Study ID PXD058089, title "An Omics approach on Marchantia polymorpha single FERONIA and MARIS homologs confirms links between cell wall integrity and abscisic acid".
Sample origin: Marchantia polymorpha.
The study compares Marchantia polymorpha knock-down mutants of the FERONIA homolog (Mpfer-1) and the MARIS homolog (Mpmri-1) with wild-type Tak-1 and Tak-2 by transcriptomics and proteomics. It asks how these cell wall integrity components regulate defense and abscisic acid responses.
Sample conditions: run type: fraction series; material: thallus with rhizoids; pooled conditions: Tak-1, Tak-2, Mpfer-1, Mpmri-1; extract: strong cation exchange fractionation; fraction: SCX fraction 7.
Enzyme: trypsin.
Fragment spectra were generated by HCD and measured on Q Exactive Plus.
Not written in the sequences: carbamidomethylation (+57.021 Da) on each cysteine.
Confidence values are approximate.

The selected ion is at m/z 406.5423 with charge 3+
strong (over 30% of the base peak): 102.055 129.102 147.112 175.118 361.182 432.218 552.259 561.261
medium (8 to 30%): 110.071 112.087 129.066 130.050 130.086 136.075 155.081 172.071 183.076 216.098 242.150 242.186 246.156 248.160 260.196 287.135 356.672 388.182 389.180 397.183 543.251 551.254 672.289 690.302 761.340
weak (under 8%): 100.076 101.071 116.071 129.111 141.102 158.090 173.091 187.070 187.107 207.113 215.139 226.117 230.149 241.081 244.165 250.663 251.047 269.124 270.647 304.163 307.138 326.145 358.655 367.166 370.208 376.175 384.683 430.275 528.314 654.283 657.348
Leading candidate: LKSQAEEAGER
Estimated probability: 0.98
Other contenders: none
Modified residues: none
Theoretical neutral mass: 1216.6048 Da
Cleavages seen: 8 of 10
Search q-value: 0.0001
From protein: NAD(P)-binding domain-containing protein (AXG93_685s1050, A0A176WFE3)
Matched peaks:
175.118  y(1)
304.163  y(2)
361.182  y(3)
432.218  y(4)
561.261  y(5)
690.302  y(6)
761.340  y(7)
326.145  y(9)^3
242.186  b(2)
528.314  b(5)
657.348  b(6)
158.090  y(1)-NH3
287.135  y(2)-NH3
543.251  y(5)-H2O
672.289  y(6)-H2O
101.071  immonium Q
102.055  immonium E
112.087  immonium R-NH3
129.111  immonium R